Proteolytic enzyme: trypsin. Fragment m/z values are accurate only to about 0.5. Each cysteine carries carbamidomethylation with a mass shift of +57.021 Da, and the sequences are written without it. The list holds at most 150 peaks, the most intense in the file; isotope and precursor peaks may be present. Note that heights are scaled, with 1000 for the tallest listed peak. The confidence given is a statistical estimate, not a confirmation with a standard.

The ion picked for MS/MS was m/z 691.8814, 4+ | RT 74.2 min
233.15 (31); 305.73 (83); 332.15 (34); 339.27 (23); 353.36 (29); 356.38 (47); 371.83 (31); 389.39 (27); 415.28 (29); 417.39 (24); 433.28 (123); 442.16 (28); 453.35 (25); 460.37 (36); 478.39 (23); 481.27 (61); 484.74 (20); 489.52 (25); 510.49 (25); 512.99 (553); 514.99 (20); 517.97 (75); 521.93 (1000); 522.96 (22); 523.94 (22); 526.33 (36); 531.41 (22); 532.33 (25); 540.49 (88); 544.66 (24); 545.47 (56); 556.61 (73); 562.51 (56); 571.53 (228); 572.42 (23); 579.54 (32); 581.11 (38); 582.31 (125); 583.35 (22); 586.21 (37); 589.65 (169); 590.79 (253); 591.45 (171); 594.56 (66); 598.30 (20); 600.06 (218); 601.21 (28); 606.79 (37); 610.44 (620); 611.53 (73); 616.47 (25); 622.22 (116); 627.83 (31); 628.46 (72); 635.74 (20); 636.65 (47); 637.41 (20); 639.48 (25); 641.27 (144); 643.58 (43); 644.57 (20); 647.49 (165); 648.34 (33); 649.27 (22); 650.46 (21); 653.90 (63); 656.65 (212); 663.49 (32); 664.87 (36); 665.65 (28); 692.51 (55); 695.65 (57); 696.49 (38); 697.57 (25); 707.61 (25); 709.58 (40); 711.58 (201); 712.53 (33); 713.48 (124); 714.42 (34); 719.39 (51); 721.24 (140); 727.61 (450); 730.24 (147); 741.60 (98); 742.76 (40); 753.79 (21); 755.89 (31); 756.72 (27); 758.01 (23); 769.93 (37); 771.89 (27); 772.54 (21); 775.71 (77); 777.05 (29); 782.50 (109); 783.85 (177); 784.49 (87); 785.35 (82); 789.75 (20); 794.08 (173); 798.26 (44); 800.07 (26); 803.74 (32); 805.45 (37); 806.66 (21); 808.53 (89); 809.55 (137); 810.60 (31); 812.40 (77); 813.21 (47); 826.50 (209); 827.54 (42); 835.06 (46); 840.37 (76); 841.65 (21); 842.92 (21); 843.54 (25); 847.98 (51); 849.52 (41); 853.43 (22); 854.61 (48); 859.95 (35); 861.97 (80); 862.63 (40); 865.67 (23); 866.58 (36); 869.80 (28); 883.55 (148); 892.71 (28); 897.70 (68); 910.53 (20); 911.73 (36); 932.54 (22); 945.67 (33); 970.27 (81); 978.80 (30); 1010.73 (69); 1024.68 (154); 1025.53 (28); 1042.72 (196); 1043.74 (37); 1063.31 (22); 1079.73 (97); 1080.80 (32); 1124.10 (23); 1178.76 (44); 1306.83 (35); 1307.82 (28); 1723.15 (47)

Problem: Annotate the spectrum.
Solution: y6(2+) (305.73), b3-18 (339.27), y10(2+) (521.93), b10(2+) (540.49), y11(2+) (571.53), b5-18 (582.31), y6 (610.44), y6 isotope (611.53), y13-18(2+) (647.49), y13(2+) (656.65), y7 (711.58), y7 isotope (712.53), b6 (713.48), b6 isotope (714.42), y14-18(2+) (721.24), b13(2+) (727.61), y14(2+) (730.24), y8 (782.50), b14(2+) (783.85), y15(2+) (794.08), b7-18 (808.53), b7-17 (809.55), b7-17 isotope (810.60), b7 (826.50), b7 isotope (827.54), b8 (883.55), y9 (945.67), y19(2+) (970.27), y10-18 (1024.68), y10-18 isotope (1025.53), y10 (1042.72), y10 isotope (1043.74), b10 (1079.73), b10 isotope (1080.80), b11 (1178.76), b12 (1306.83), b12 isotope (1307.82), b16 (1723.15)

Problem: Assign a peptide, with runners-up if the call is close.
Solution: ELNNEILGPVVQFLGVPYATPPLGAR - very strong

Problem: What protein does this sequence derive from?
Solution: Neuroligin-2 (Nlgn2, Q69ZK9, Mus musculus), residues 57 to 82; number of other genes with the same peptide: 1.

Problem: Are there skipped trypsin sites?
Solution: Zero missed sites.